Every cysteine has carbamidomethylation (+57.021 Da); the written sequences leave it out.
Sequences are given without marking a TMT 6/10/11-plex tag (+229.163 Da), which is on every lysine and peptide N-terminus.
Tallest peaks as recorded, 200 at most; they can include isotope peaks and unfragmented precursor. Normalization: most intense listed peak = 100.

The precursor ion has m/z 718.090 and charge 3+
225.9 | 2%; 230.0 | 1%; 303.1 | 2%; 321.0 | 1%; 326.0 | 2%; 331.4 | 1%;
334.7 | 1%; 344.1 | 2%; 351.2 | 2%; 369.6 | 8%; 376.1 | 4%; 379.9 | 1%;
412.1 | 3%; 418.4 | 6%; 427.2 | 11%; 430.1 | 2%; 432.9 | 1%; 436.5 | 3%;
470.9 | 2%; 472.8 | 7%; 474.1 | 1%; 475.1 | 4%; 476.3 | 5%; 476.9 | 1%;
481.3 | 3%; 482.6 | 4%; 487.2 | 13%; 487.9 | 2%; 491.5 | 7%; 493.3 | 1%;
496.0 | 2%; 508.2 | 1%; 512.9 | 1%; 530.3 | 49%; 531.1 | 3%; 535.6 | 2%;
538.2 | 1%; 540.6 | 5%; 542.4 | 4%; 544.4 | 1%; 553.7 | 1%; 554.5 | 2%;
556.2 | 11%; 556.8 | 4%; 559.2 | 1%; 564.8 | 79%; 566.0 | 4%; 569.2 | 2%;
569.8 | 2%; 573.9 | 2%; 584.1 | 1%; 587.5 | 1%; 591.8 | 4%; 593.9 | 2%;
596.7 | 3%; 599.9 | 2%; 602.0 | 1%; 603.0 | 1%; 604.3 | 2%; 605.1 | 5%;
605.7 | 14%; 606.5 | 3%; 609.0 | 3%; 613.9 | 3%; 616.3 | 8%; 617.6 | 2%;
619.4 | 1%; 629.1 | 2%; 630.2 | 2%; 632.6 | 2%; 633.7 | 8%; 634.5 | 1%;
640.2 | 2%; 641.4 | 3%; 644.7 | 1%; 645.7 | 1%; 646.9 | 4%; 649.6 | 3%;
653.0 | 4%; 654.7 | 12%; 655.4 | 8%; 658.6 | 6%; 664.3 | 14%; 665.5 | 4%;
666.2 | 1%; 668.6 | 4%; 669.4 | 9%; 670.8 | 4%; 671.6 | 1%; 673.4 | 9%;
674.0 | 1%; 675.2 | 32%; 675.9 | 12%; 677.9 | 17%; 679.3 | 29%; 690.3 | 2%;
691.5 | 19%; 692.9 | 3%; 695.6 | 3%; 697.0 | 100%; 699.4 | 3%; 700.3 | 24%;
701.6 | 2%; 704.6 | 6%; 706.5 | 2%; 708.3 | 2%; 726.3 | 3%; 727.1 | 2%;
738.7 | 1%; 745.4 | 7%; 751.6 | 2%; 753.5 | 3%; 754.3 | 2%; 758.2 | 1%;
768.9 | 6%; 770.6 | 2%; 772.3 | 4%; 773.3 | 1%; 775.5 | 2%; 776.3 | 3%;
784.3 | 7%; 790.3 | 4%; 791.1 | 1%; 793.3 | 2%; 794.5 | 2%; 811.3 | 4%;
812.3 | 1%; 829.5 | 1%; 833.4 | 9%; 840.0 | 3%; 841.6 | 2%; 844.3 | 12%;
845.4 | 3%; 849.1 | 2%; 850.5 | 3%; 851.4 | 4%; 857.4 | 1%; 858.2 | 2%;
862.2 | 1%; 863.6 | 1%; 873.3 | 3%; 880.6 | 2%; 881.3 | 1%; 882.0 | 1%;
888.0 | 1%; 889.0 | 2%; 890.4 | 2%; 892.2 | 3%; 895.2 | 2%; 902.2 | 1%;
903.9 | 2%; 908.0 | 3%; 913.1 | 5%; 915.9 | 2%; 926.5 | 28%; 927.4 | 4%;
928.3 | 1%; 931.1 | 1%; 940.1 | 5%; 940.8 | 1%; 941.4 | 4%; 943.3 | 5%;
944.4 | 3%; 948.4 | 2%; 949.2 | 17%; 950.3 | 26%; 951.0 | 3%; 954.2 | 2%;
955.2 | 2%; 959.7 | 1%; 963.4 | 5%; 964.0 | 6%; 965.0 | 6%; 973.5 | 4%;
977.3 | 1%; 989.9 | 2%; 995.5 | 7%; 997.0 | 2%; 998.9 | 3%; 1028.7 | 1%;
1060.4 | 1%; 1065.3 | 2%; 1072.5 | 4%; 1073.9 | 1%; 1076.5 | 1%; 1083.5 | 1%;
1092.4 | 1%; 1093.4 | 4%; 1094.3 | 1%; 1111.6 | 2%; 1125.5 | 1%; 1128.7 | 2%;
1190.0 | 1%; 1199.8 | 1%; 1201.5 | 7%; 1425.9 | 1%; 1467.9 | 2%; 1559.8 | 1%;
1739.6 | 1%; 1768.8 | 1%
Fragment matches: 376.1 [y1], 700.3 [y4], 926.5 [y6], 1093.4 [y7], 530.3 [b3++], 995.5 [y7-H3PO4], 556.2 [y8-H3PO4++], 564.8 [b4-H3PO4++], 677.9 [b6-H3PO4++], 927.4 [y6 isotope], 1094.3 [y7 isotope]
Possible sequences: {"KKDS(ph)PEPQVK": "99%"}
Monoisotopic mass: 2151.2476 Da; Bonds covered: 4 of 9; Protein: Calmin (CLMN, Q96JQ2); Precursor neutral mass: 2151.248 Da; Residues the ladder does not order: K1-D3, P5-E6, P7-V9

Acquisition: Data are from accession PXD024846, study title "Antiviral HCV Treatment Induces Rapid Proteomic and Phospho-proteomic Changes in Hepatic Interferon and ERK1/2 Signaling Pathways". Derived from Homo sapiens. Sample conditions: material: liver biopsy; clinical group: chronic hepatitis C virus infection; treatment: before and after direct-acting antiviral therapy mixed in TMT plex. Analysis was carried out on Orbitrap Fusion. Low-resolution MS/MS; allow 0.5 m/z on fragment masses.